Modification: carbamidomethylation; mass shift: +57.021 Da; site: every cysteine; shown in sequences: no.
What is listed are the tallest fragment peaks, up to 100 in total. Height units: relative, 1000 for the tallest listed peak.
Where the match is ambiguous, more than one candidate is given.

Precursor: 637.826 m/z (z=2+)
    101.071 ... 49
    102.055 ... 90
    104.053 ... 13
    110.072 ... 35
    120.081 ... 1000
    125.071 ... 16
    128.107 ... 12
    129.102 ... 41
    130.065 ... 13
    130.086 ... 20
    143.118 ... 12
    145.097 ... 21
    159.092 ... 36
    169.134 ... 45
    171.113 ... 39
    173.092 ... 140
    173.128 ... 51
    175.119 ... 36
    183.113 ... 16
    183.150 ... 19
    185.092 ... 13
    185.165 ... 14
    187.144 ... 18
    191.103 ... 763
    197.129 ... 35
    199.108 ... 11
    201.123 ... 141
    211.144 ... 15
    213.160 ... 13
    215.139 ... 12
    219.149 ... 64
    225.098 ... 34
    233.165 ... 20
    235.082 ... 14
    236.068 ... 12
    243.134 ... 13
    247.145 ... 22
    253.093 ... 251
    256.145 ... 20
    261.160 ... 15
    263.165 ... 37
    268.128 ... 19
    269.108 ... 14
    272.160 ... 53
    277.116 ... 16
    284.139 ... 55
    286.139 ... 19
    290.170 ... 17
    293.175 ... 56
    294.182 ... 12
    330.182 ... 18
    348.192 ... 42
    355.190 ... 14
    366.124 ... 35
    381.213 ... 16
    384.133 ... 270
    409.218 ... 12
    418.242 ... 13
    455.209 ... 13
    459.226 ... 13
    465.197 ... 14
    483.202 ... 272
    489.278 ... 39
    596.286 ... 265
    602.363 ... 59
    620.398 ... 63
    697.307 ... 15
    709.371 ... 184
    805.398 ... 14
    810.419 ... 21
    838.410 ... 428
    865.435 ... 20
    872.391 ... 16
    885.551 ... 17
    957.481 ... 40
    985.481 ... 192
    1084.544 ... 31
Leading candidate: DHMVLLEFVTA
Match confidence: 0.99
Other candidates: none
Mods: none
Theoretical neutral mass: 1273.6377 Da
Explained intensity: 82%
Bonds covered: 8 of 10
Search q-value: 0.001
Protein: Green fluorescent protein (GFP, P42212)
Residues: 216-226
Organism: Aequorea victoria
Specificity: one end was not made by the enzyme
Order taken from the database: D1-H2, T10-A11
Identified fragments: 120.081 -> immonium F; 191.103 -> y2; 838.410 -> b7; 483.202 -> b4; 384.133 -> b3; 596.286 -> b5; 253.093 -> b2; 985.481 -> b8; 709.371 -> b6; 201.123 -> internal-VT; 173.092 -> y2-H2O; 102.055 -> immonium E; 219.149 -> internal-FV-CO; 272.160 -> y3-H2O; 173.128 -> internal-VT-CO; 348.192 -> internal-FVT; 957.481 -> a8; 366.124 -> b3-H2O; 110.072 -> immonium H; 225.098 -> a2; 1084.544 -> b9; 247.145 -> internal-FV; 810.419 -> a7; 330.182 -> internal-FVT-H2O; 290.170 -> y3; 183.113 -> internal-VT-H2O; 277.116 -> internal-EF; 235.082 -> b2-H2O; 465.197 -> b4-H2O; 269.108 -> internal-HM; 355.190 -> b6^2; 185.165 -> internal-VL-CO; 213.160 -> internal-VL; 104.053 -> immonium M; 455.209 -> a4; 243.134 -> internal-LE; 215.139 -> internal-LE-CO

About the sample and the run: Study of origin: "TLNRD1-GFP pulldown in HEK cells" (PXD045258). The sample originates from Homo sapiens. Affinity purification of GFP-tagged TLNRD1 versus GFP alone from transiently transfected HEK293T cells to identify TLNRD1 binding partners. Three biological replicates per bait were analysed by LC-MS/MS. Experimental condition: strain: HEK293T; material: cell lysate; genotype: transient expression of GFP-TLNRD1; treatment: GFP-TLNRD1 bait; medium: DMEM with 10% fetal bovine serum; extract: GFP-Trap pulldown. Peptides were generated by digestion with trypsin. Acquired on Orbitrap Fusion Lumos with HCD.